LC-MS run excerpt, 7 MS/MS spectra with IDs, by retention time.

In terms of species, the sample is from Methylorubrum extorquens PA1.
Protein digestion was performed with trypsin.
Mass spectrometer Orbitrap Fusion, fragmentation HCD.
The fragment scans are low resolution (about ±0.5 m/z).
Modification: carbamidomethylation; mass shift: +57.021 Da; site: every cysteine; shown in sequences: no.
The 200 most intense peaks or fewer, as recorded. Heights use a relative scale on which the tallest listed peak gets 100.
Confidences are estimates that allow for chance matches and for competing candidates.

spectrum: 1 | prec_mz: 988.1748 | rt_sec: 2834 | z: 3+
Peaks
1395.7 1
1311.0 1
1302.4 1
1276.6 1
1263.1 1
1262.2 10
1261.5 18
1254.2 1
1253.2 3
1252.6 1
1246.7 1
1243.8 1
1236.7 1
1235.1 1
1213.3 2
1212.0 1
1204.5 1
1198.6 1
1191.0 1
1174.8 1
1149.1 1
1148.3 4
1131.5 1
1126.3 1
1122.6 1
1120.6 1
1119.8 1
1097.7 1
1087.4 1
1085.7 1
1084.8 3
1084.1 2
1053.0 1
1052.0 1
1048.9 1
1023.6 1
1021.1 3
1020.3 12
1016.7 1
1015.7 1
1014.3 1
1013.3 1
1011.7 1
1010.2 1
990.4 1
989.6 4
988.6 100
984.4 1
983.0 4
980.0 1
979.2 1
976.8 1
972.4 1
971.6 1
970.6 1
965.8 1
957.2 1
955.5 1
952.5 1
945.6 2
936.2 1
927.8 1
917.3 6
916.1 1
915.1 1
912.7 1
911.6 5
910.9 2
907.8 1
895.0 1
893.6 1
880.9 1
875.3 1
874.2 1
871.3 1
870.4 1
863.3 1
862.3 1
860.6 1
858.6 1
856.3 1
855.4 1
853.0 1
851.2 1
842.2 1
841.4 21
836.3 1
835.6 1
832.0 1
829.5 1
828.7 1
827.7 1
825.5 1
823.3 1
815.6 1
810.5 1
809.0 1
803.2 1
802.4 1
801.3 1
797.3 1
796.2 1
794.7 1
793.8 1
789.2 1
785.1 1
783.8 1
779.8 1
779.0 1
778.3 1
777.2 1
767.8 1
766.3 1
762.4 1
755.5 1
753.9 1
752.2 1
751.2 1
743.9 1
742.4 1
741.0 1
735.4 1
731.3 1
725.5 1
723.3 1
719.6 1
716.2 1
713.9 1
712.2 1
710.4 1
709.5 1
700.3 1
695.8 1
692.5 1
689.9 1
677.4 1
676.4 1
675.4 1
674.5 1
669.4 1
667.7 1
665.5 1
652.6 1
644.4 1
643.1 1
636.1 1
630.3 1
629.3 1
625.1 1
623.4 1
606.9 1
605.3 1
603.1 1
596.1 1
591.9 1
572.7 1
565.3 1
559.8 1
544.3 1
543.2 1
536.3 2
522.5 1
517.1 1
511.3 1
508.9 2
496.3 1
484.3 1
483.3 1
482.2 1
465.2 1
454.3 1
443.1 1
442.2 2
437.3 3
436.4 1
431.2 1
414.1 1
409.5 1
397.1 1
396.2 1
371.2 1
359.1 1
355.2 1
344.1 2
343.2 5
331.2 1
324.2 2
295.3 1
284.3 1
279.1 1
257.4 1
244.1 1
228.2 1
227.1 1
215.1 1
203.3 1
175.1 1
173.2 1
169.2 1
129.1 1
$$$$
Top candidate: VDQVPEGAKPNGAAQPAGSGDRVFASPLAR (confidence 90%)
Peak annotations:
| m/z | ion |
|---|---|
| 175.1 | y1 |
| 215.1 | b2 |
| 343.2 | b3 |
| 442.2 | b4 |
| 443.1 | b4 13C |
| 508.9 | y9 2+ |
| 543.2 | y5 |
| 841.4 | y26 3+ or y17-H2O 2+ |
| 860.6 | y8 |
| 910.9 | y28-H2O 3+ |
| 1020.3 | y21 2+ |
| 1084.1 | y22 2+ |
| 1131.5 | y10 |
| 1148.3 | y24 2+ |
| 1261.5 | y26 2+ |

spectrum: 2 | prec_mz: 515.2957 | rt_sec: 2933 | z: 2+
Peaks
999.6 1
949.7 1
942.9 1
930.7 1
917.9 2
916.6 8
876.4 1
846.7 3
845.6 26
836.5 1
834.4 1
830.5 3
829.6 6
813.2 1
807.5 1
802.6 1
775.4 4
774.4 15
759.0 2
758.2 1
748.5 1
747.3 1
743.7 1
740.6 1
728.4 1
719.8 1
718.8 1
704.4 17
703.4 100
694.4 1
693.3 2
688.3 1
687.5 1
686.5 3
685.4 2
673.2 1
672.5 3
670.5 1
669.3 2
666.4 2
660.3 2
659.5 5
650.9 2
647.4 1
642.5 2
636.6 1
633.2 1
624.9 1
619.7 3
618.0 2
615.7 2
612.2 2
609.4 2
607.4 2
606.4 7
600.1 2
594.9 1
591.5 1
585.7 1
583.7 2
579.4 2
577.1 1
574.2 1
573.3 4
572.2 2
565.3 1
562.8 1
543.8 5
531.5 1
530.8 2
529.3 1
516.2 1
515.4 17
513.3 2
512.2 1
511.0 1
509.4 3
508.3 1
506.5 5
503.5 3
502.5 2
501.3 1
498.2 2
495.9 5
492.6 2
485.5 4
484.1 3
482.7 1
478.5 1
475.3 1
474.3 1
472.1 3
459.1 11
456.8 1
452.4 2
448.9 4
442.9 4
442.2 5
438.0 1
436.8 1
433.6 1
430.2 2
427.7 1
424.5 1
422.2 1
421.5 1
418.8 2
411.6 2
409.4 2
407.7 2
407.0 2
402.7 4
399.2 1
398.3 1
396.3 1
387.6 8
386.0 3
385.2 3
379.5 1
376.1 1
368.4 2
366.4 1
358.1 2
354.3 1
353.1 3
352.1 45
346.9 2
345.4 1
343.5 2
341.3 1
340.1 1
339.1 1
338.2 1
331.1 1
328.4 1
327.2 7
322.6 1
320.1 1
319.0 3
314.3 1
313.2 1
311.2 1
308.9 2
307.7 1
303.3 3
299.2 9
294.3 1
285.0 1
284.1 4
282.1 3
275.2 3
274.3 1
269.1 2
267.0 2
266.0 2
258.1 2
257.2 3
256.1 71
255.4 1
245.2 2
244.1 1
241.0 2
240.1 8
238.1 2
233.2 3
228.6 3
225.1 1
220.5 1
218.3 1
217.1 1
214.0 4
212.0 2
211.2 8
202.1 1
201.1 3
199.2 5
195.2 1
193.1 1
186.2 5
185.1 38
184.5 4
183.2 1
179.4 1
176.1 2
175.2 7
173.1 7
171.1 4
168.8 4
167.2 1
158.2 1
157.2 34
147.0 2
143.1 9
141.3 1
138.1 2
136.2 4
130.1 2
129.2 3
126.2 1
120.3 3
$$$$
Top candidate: ALAAPFGQVR (confidence 99%)
Peak annotations:
| m/z | ion |
|---|---|
| 157.2 | a2 |
| 175.2 | y1 |
| 185.1 | b2 |
| 256.1 | b3 |
| 299.2 | a4 |
| 327.2 | b4 |
| 352.1 | y6 2+ |
| 385.2 | y3-NH3 |
| 442.2 | y4-NH3 |
| 459.1 | y4 |
| 606.4 | y5 |
| 607.4 | y5 13C |
| 703.4 | y6 |
| 704.4 | y6 13C |
| 774.4 | y7 |
| 775.4 | y7 13C |
| 845.6 | y8 |
| 846.7 | y8 13C |

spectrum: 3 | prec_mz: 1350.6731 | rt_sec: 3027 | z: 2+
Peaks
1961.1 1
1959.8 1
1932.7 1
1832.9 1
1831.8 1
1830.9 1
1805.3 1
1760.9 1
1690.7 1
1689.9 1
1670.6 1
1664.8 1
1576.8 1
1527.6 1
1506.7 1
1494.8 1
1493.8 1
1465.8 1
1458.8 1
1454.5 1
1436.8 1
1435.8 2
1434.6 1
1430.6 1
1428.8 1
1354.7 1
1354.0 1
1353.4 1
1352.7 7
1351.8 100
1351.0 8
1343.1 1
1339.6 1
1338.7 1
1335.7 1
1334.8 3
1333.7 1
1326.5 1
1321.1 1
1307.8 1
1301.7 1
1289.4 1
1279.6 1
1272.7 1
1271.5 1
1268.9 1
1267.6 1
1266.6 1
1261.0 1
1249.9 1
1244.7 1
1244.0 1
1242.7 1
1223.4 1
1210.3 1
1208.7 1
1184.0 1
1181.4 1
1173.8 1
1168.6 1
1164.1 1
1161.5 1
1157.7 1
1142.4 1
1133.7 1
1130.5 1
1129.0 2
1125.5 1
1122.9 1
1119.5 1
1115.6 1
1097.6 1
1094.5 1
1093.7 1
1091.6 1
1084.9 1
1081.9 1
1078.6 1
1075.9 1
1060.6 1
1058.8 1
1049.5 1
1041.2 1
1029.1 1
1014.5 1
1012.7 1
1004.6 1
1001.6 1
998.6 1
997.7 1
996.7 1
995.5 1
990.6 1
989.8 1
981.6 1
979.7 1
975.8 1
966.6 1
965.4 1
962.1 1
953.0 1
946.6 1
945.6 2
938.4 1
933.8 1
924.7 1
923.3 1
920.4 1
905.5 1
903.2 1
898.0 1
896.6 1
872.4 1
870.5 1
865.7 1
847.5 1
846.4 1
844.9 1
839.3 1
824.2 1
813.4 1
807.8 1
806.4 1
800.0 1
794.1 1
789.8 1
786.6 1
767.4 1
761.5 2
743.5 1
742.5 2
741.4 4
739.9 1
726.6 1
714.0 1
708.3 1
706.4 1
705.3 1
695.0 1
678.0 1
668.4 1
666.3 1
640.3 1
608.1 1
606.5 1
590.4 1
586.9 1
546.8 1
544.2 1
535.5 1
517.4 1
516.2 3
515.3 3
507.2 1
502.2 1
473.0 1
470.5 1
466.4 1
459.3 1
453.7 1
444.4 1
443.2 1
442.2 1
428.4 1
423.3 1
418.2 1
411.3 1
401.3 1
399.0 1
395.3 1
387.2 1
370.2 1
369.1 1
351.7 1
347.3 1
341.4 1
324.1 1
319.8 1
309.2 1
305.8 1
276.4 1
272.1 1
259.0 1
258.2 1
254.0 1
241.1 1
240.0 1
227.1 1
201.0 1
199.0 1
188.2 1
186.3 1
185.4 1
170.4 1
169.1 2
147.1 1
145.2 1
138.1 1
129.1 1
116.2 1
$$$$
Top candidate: RIAEPEAEVEAAPEPVAAEPEPAAEK (confidence 99%)
Peak annotations:
| m/z | ion |
|---|---|
| 147.1 | y1 |
| 258.2 | y2-H2O |
| 276.4 | y2 |
| 324.1 | b3-NH3 |
| 341.4 | b3 |
| 347.3 | y3 |
| 401.3 | y4-NH3 |
| 418.2 | y4 |
| 442.2 | a4 |
| 470.5 | b4 |
| 515.3 | y5 |
| 668.4 | a6 |
| 741.4 | y7 |
| 742.5 | y7 13C |
| 767.4 | b7 |
| 870.5 | y8 |
| 896.6 | b8 |
| 995.5 | b9 |
| 1012.7 | y10 |
| 1094.5 | y11-NH3 |
| 1208.7 | y12 |
| 1266.6 | b12 |
| 1267.6 | b12 13C |
| 1272.7 | y25 2+ |
| 1434.6 | y14 |
| 1576.8 | y16 |
| 1830.9 | b18 |
| 1831.8 | b18 13C |
| 1959.8 | b19 |

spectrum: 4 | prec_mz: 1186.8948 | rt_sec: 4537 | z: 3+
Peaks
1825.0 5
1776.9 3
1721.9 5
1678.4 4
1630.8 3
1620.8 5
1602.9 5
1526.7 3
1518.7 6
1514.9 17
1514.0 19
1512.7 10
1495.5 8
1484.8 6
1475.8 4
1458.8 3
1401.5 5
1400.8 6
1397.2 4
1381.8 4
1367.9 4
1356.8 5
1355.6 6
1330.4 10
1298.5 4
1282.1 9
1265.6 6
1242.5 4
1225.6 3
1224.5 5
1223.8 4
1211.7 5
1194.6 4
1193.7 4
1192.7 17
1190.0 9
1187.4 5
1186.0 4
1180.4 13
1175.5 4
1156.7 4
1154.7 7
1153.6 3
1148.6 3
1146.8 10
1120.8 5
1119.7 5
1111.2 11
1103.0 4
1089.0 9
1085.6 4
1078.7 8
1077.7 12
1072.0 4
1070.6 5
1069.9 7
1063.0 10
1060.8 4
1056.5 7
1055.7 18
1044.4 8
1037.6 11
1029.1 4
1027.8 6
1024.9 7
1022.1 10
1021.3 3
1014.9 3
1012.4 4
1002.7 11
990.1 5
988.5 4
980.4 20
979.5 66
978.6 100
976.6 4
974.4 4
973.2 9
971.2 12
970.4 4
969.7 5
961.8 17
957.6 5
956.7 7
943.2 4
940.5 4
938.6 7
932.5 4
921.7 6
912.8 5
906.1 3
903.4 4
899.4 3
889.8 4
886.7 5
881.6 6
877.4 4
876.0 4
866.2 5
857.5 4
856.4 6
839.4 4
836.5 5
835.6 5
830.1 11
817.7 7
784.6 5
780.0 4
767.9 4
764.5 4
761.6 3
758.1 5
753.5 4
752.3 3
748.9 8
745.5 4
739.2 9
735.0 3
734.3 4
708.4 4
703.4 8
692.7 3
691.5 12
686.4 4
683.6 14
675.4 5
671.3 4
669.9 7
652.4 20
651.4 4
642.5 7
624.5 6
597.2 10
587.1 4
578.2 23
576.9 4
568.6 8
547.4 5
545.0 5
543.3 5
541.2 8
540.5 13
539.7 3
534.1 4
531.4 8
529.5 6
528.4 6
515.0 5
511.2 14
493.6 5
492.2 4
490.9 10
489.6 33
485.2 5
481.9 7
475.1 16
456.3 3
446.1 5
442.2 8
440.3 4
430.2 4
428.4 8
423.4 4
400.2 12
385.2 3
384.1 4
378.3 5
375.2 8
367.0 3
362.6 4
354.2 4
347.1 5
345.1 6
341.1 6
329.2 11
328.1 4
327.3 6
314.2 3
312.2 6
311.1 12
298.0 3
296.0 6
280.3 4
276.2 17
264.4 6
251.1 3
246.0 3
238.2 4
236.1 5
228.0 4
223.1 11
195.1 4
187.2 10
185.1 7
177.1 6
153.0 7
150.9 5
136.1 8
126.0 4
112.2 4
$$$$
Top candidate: SYDYDGRVVVGSTLPSSGVTYYDVPNDYNVTR (confidence 90%)
Peak annotations:
| m/z | ion |
|---|---|
| 136.1 | Y immonium |
| 251.1 | b2 |
| 276.2 | y2 |
| 375.2 | y3 |
| 489.6 | y4 |
| 511.2 | b4-H2O |
| 578.2 | b10 2+ |
| 597.2 | y10 2+ |
| 652.4 | y5 |
| 881.6 | y7 |
| 961.8 | b19-H2O 2+ |
| 978.6 | y8 |
| 979.5 | y8 13C |
| 1037.6 | b9-H2O |
| 1055.7 | b9 |
| 1056.5 | b9 13C |
| 1077.7 | y9 |
| 1078.7 | y9 13C |
| 1154.7 | b10 |
| 1192.7 | y10 |
| 1211.7 | b11 |
| 1355.6 | y11 |
| 1381.8 | b13-H2O |
| 1512.7 | b14 |

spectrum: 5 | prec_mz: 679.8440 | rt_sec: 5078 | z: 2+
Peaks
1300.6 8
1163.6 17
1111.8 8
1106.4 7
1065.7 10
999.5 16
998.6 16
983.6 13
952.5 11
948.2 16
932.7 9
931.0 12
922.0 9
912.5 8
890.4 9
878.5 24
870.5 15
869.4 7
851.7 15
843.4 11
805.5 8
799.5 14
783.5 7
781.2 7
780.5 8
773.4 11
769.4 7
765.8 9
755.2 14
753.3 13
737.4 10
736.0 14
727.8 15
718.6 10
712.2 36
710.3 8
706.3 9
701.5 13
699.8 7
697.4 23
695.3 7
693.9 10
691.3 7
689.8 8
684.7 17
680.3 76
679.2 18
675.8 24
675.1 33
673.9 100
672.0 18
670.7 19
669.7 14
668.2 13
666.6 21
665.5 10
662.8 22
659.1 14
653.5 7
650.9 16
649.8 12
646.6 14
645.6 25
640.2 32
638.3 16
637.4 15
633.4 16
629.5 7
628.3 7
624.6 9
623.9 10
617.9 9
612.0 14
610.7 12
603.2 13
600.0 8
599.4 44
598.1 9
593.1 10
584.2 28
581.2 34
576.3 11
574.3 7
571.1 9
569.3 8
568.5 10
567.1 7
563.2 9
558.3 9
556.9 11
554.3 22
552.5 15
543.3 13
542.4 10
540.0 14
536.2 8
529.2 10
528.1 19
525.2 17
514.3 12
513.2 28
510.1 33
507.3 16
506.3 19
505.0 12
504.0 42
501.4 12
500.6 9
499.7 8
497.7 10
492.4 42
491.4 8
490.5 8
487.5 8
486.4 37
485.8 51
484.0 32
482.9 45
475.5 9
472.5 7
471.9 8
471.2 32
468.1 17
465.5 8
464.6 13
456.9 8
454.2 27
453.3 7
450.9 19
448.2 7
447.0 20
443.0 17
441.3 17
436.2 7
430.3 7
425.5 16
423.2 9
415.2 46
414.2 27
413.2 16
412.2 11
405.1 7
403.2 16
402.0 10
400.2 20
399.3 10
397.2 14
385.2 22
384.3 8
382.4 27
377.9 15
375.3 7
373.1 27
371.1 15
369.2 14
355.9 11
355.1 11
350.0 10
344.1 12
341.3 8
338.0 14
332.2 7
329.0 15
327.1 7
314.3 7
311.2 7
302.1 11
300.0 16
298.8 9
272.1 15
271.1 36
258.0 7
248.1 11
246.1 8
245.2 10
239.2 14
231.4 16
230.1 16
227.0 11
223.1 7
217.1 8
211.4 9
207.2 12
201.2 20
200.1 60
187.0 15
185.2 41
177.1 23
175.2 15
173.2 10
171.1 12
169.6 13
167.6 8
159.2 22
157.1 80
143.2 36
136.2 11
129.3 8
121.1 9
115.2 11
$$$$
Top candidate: AIDDALLAEAQAAS (confidence 99%)
Peak annotations:
| m/z | ion |
|---|---|
| 157.1 | a2 |
| 177.1 | y2 |
| 185.2 | b2 |
| 248.1 | y3 |
| 397.2 | b4-H2O |
| 415.2 | b4 |
| 430.3 | y5-NH3 |
| 486.4 | b5 |
| 487.5 | b5 13C |
| 576.3 | y6 |
| 581.2 | b6-H2O |
| 599.4 | b6 |
| 712.2 | b7 |
| 783.5 | b8 |
| 912.5 | b9 |
| 983.6 | b10 |

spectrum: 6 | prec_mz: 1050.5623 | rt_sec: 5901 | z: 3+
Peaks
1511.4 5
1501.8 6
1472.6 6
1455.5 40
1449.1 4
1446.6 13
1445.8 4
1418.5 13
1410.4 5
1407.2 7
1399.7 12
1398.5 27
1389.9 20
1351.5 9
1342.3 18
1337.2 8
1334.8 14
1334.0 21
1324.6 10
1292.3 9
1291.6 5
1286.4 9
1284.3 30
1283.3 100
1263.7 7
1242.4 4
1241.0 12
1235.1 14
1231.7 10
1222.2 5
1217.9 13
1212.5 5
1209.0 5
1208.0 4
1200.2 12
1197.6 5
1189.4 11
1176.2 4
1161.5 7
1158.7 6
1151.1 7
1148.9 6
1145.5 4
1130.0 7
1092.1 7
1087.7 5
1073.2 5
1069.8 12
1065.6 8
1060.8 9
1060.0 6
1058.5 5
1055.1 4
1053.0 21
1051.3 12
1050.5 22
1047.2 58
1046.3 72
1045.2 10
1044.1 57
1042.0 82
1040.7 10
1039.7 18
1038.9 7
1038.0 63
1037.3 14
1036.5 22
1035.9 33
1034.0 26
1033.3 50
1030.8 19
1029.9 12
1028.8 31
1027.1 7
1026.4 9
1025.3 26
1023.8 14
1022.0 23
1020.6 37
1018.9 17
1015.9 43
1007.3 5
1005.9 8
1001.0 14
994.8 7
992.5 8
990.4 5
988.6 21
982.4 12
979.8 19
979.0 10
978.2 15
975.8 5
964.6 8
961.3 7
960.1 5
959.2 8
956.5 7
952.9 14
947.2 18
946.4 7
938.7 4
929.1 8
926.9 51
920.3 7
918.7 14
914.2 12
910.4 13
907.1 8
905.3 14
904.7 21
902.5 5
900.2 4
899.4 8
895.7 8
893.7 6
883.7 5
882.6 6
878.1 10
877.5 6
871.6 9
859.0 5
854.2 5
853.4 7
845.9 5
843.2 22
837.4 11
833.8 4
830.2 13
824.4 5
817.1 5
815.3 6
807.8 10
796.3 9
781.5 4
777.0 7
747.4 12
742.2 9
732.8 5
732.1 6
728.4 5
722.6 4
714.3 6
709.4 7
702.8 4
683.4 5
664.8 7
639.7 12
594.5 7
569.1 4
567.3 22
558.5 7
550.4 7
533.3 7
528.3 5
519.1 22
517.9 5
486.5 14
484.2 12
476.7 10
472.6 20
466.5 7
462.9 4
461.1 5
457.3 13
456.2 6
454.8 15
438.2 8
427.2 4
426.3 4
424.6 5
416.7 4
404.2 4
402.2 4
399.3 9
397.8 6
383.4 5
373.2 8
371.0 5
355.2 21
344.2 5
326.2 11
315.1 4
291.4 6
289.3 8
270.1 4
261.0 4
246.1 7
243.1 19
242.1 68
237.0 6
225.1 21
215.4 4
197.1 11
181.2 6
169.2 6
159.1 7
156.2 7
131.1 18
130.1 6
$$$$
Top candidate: LQIETPATLIDVNRLPLAEVTDTEDGGLR (confidence 90%)
Peak annotations:
| m/z | ion |
|---|---|
| 225.1 | b2-NH3 |
| 242.1 | b2 |
| 355.2 | b3 |
| 402.2 | y4 |
| 484.2 | b4 |
| 567.3 | b5-H2O |
| 747.4 | y7 |
| 837.4 | b8-NH3 |
| 871.6 | y16 2+ |
| 978.2 | y18 2+ |
| 1035.9 | y19 2+ |
| 1235.1 | y23 2+ |
| 1283.3 | y24 2+ |
| 1334.0 | y25 2+ |
| 1398.5 | y26 2+ |
| 1472.6 | y14 |

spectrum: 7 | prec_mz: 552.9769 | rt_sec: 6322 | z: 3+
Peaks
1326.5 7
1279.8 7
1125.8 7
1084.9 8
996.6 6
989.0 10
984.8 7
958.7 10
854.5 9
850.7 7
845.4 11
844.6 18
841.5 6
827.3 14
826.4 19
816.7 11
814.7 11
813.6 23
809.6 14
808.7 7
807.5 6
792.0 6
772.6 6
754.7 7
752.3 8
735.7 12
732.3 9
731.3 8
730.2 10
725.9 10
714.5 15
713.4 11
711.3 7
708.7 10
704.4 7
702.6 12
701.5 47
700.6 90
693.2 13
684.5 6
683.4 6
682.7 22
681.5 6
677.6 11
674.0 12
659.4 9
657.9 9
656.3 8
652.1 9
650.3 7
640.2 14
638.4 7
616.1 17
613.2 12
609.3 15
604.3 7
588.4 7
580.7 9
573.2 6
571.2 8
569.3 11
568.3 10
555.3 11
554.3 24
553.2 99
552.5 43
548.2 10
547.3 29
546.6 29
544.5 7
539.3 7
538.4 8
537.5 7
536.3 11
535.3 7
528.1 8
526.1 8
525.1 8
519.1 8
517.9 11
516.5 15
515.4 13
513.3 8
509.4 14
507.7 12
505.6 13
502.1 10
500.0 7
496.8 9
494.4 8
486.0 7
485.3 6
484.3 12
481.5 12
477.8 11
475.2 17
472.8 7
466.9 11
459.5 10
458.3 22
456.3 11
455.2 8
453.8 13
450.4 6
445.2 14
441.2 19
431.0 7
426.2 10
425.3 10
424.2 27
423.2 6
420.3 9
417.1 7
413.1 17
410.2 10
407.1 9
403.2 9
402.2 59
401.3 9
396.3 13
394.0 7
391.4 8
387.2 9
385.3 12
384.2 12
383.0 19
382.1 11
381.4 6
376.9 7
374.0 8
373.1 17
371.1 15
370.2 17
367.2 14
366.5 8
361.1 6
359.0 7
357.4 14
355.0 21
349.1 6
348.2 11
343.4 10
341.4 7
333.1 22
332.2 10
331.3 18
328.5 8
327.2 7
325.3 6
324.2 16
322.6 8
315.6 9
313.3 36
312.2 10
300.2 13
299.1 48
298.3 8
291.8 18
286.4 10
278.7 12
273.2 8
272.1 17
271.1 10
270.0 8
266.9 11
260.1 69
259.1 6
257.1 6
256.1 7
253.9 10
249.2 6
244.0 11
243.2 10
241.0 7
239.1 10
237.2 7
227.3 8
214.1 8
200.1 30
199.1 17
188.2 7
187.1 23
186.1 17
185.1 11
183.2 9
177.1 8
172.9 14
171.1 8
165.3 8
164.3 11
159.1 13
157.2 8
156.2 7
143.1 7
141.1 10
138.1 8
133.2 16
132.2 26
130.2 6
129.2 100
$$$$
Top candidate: ADGETVTGLIGQLAAKL (confidence 99%)
Peak annotations:
| m/z | ion |
|---|---|
| 132.2 | y1 |
| 187.1 | b2 |
| 244.0 | b3 |
| 260.1 | y2 |
| 313.3 | y3-H2O |
| 331.3 | y3 |
| 366.5 | b8 2+ |
| 373.1 | b4 |
| 402.2 | y4 |
| 403.2 | y4 13C |
| 456.3 | b5-H2O |
| 515.4 | y5 |
| 547.3 | precursor-H2O 3+ |
| 573.2 | b6 |
| 656.3 | b7-H2O |
| 700.6 | y7 |
| 701.5 | y7 13C |
| 813.6 | y8 |
| 814.7 | y8 13C |
| 844.6 | b9 |
| 845.4 | b9 13C |
| 996.6 | b11-H2O |